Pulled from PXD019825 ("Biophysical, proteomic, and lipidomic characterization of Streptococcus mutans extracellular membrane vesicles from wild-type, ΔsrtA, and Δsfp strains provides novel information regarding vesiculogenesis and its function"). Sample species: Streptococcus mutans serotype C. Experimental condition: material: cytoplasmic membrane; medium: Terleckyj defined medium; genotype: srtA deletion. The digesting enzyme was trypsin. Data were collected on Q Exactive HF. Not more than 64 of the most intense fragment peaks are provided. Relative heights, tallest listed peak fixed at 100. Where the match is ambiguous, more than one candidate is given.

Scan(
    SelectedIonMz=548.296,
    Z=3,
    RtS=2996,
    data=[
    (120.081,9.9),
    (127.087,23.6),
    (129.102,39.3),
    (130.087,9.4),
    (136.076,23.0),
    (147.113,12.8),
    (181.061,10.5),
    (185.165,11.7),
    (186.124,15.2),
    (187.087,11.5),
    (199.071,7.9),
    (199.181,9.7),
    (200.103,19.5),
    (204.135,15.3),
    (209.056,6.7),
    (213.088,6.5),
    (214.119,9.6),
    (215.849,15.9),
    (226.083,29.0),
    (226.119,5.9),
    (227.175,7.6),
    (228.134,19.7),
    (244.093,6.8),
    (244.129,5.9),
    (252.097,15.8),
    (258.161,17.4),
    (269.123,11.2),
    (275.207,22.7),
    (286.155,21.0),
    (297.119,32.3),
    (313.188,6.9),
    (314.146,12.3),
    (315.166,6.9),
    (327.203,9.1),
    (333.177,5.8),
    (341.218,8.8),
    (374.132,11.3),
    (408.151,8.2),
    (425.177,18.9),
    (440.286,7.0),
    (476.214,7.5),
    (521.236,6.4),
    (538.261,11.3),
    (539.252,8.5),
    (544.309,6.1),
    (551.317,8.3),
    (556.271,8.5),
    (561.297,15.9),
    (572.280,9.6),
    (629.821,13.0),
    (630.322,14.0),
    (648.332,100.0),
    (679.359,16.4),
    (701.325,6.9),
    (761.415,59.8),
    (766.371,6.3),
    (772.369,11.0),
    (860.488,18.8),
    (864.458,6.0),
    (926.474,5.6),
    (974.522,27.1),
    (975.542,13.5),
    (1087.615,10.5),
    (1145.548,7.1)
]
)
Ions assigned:
y1 147.11
y2 275.21
y5 561.30
y6 648.33
y7 761.42
y8 860.49
y9 974.52
y10 1087.62
y10^2 544.31
b2 244.09
b5 556.27
y1-H2O 129.10
y1-NH3 130.09
y4-NH3^2 244.13
y6-H2O 630.32
b2-H2O 226.08
b3-H2O 297.12
b4-H2O 425.18
b5-H2O 538.26
b5-NH3 539.25
b7-NH3 766.37
b8-H2O 864.46
internal NV-CO 186.12
internal LL-CO 199.18
internal AQ 200.10
internal NV 214.12
internal LL 227.18
internal LN 228.13
internal AQL 313.19
internal NAQ 314.15
internal LNV 327.20
internal LLN 341.22
internal SGND 374.13
internal LLNV 440.29
Assignment: ENAQLLNVISGNDKK (99%)
Formula: C69H119N21O25 | Theoretical neutral mass: 1641.8686 Da | Matched intensity: 64% | Cleavages seen: 9 of 14 | Protein: Glutamyl-tRNA(Gln) amidotransferase subunit A (gatA, Q8DSG5) | Residues: 220-234 | Order not fixed by the main ion series: E1-N2, A3-L5, G11-D13